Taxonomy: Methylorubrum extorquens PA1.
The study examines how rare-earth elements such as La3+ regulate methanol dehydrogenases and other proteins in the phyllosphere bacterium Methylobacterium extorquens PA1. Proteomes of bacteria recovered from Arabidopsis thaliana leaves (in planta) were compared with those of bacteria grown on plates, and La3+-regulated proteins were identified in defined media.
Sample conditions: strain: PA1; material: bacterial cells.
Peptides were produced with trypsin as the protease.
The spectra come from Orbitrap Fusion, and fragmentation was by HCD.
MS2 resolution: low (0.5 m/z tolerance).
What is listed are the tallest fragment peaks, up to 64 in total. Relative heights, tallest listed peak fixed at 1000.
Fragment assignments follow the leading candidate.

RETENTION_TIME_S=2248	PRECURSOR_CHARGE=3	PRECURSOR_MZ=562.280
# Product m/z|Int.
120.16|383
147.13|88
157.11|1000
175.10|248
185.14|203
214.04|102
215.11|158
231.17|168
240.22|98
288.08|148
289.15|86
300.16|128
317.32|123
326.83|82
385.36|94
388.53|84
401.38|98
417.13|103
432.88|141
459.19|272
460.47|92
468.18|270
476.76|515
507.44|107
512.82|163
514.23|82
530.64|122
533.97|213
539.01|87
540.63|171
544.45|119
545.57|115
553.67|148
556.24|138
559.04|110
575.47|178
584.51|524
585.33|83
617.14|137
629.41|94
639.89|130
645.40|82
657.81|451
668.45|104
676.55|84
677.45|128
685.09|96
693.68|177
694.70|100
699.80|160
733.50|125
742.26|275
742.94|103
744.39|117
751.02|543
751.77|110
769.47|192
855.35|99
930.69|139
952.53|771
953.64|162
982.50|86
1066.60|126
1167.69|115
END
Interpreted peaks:
175.10  y1+ +R
855.35  y7+
952.53  y8+ +P
476.76  y8++
1066.60  y9+ +N
533.97  y9++
1167.69  y10+ +T
584.51  y10++
657.81  y11++ +F
693.68  y12++ +A
751.02  y13++ +N(deam)
185.14  b2+ +AL
300.16  b3+ +N(deam)
733.50  b7+
459.19  b9++ +PS
157.11  a2+ or y1-H2O+
120.16  immonium F
953.64  y8+ M+1
Proposed peptide: ALN(deam)AFTNPSTNSYKR
Conf.: very high
Modified residues: deamidation on N3
Elemental formula: C73H113N21O25
Monoisotopic mass: 1683.8216 Da
Explained intensity: 52%
Bonds covered: 9 of 14
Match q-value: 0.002
Protein match: Glutamine synthetase (glnA, A0A1S1P5A7)
Position in protein: 308-322
Order taken from the database: A1-L2, T10-K14